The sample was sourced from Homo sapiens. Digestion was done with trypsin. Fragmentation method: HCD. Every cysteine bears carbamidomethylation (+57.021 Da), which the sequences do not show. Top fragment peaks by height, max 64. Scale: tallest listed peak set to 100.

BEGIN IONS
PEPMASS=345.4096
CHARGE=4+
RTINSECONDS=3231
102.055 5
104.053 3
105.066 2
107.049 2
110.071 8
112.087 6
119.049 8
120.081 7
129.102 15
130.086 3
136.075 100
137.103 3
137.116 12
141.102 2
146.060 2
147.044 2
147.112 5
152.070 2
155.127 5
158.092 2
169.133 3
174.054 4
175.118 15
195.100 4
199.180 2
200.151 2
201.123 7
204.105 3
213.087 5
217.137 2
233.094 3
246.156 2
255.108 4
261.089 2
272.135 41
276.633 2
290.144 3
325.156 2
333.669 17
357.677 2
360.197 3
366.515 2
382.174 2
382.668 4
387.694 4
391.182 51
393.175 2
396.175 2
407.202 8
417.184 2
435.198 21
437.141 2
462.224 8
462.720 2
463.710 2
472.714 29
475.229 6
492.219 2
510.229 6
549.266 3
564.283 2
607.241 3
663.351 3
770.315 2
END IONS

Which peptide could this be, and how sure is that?
RDYYDRGYDR, near certain, 99%

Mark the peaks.
imm R-NH3 (112.087), imm Y (136.075), y1-NH3 (158.092), y1 (175.118), b2-NH3 (255.108), b2 (272.135), y2 (290.144), y5-NH3^2 (325.156), y5^2 (333.669), y6-H2O^2 (382.174), y6-NH3^2 (382.668), y6^2 (391.182), a3 (407.202), b3-H2O (417.184), b3 (435.198), b7^2 (463.710), y7^2 (472.714), y4-H2O (492.219), y4 (510.229)

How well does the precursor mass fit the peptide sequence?
The deviation from the calculated m/z of 345.4088 is +2.3 ppm.